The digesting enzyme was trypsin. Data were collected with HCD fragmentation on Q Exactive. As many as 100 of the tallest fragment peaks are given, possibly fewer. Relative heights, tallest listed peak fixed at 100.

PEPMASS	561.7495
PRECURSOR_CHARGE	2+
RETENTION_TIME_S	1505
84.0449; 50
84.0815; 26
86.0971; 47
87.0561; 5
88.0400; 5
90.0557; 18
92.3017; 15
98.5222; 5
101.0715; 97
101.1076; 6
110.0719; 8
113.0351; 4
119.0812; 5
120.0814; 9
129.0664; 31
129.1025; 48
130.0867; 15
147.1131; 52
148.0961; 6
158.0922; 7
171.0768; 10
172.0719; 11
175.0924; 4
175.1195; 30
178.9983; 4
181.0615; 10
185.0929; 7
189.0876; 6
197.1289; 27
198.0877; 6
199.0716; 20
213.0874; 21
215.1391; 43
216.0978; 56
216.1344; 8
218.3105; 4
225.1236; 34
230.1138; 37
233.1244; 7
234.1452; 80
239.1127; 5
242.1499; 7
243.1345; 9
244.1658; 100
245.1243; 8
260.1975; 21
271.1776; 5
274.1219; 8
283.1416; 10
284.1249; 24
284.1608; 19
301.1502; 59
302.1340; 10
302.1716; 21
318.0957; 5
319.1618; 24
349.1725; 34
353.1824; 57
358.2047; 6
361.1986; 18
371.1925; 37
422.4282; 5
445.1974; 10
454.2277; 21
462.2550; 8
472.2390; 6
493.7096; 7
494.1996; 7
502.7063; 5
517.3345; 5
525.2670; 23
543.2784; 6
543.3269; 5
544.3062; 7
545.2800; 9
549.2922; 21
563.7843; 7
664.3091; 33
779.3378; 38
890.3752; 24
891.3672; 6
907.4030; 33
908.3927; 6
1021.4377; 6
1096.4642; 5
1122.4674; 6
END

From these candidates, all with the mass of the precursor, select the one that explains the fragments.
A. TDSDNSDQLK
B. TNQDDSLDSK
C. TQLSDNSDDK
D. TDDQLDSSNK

TNQDDSLDSK, listed as B.

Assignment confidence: confident, 99%
Assignments: imm Q-NH3 at 84.0449; imm K-NH3 at 84.0815; imm L/I at 86.0971; imm N at 87.0561; imm D at 88.0400; imm Q at 101.0715; imm K at 101.1076; y1-H2O at 129.1025; y1-NH3 at 130.0867; y1 at 147.1131; b2-H2O at 198.0877; b2-NH3 at 199.0716; b2 at 216.0978; y2-H2O at 216.1344; y2 at 234.1452; internal DDS at 318.0957; y3 at 349.1725; y8-H2O++ at 445.1974; y4 at 462.2550; y9-NH3++ at 502.7063; y5 at 549.2922; y6 at 664.3091; y7 at 779.3378; y8-NH3 at 890.3752; y8 at 907.4030; y9 at 1021.4377